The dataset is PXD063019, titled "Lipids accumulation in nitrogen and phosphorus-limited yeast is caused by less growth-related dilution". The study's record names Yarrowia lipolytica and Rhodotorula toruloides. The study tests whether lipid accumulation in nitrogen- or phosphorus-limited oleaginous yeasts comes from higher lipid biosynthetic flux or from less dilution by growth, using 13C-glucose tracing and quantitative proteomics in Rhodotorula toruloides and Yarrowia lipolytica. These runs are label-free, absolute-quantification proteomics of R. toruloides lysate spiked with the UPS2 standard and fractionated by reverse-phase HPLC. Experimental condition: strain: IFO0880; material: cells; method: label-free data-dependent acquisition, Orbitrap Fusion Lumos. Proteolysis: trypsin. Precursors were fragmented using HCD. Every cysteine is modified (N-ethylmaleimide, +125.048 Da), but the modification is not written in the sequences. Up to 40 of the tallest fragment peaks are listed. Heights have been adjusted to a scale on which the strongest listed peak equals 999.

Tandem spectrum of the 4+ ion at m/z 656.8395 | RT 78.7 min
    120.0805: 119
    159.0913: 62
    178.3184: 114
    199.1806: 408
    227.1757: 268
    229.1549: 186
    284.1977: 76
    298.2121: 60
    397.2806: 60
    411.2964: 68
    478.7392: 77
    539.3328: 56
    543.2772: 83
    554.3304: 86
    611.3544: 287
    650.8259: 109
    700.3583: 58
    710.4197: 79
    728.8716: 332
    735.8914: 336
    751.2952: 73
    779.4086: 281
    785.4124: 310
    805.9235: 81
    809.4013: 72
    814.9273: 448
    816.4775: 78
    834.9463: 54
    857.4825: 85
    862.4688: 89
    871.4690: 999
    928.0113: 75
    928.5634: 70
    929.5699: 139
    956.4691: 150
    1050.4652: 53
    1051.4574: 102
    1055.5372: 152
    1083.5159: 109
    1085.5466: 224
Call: TLHPMTQFVIGVAALNHDSQFAAR
Assignment confidence: fairly confident
Modifications: none
Elemental formula: C117H182N34O33S
Precursor error: -1.5 ppm
Matched intensity: 22%
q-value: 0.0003
Precursor neutral mass: 2623.329 Da
Peaks accounted for: 120.0805 imm. F, 478.7392 b8++, 650.8259 y12++, 700.3583 y13++, 728.8716 y14++, 785.4124 y15++, 809.4013 b7, 834.9463 y16++, 956.4691 b8, 1055.5372 b9
Probable co-eluting peptide: ILCFVGPPGVGK/2 at m/z 656.36, with 227.1757 b2, 554.3304 y6, 611.3544 y7, 710.4197 y8, 1085.5466 y10